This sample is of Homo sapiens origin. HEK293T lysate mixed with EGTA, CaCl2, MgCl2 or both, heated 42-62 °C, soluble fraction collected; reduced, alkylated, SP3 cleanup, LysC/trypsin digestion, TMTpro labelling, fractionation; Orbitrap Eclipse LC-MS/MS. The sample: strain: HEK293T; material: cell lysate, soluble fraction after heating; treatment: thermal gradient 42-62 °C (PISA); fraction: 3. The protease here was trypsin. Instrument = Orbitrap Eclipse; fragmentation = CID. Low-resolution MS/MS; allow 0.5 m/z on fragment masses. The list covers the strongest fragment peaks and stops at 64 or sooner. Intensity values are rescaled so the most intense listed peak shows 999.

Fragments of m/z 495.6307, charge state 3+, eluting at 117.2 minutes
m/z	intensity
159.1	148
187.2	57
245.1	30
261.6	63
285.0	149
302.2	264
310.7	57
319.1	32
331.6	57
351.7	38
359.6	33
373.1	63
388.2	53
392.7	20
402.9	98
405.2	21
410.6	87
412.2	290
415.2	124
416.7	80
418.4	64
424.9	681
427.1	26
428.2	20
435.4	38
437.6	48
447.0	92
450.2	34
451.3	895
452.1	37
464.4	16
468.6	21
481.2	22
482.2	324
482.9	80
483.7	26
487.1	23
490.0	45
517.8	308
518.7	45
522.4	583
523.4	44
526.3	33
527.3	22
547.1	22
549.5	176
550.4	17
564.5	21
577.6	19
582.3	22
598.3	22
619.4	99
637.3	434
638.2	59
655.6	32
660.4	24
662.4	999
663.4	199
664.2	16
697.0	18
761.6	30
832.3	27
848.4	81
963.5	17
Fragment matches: {"451.3": "y1 +K[+304.2071]", "522.4": "y2 +A", "637.3": "y3 +D", "319.1": "y3^2+", "412.2": "y4^2+ +W", "418.4": "b1 +[+304.2071]-L", "549.5": "b2 +M", "662.4": "b3 +L", "848.4": "b4 +W", "424.9": "b4^2+", "963.5": "b5 +D", "482.2": "b5^2+", "517.8": "b6^2+ +A", "619.4": "y3-18", "159.1": "immonium W", "523.4": "y2 isotope", "550.4": "b2 isotope", "638.2": "y3 isotope", "663.4": "b3 isotope"}
Interpretation: [+304.2071]-LMLWDAK[+304.2071]
Reliability: 0.99
Modifications: a TMTpro tag on the N-terminus and a TMTpro tag on K7 | Theoretical neutral mass: 1483.8718 Da | Precursor mass error: -1.0 ppm | Share of listed intensity explained: 71% | Bonds covered: 6 of 6 | From protein: E3 ubiquitin-protein ligase UBR1 (UBR1, Q8IWV7) | Residues: 355-361 | Taxon: Homo sapiens | Precursor neutral mass: 1483.870 Da